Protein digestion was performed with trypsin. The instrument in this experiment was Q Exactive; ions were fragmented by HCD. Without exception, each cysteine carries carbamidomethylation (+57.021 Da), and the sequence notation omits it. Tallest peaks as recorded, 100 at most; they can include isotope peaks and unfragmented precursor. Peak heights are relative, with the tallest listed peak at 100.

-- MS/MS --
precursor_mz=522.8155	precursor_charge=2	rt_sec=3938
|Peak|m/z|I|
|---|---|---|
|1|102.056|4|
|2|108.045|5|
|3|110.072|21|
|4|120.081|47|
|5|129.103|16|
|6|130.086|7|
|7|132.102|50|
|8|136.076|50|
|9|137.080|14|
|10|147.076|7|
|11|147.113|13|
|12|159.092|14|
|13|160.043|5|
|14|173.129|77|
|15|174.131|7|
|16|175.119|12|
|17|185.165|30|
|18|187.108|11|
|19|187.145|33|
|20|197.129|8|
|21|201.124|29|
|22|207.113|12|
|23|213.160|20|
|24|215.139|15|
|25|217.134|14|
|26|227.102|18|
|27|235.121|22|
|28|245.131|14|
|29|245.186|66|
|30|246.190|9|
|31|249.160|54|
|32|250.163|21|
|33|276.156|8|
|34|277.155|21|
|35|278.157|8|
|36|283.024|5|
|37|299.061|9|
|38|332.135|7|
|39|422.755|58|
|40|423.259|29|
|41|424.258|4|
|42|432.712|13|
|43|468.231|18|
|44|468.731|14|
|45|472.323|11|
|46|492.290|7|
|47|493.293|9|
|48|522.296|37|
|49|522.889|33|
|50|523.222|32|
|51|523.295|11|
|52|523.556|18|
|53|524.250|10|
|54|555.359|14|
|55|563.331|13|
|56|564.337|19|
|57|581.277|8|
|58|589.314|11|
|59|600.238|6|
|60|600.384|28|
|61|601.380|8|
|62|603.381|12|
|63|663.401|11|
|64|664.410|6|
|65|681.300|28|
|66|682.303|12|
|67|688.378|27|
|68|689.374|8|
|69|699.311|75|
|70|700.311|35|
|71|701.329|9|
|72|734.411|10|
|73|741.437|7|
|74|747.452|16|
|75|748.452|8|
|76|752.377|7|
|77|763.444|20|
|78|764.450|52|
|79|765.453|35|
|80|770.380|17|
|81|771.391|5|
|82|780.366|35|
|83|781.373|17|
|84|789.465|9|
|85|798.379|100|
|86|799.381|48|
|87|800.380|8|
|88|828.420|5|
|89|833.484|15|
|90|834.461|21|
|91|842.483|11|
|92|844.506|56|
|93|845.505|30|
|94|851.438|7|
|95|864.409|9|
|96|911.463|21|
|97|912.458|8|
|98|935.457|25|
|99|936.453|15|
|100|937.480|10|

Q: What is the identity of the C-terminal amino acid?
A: The residue is arginine (R).

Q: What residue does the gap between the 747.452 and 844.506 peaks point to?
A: A difference of 97.054 is observed; it matches proline (P), residue mass 97.053.

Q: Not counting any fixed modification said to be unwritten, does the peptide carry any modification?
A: No, none to report.

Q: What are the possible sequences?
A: TVPFQLLAR
Match probability: 0.98

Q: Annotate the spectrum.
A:
  120.08 immonium F
  173.13 a2
  174.13 a2 iso1
  175.12 y1
  201.12 b2
  422.76 y7^2+
  423.26 y7^2+ iso1
  472.32 y4
  600.38 y5
  747.45 y6
  748.45 y6 iso1
  844.51 y7
  845.51 y7 iso1

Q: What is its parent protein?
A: Galectin-3-binding protein (LGALS3BP, Q08380), residues 385 to 393.

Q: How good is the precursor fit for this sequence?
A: The error is +3.5 ppm relative to the theoretical m/z of 522.8137.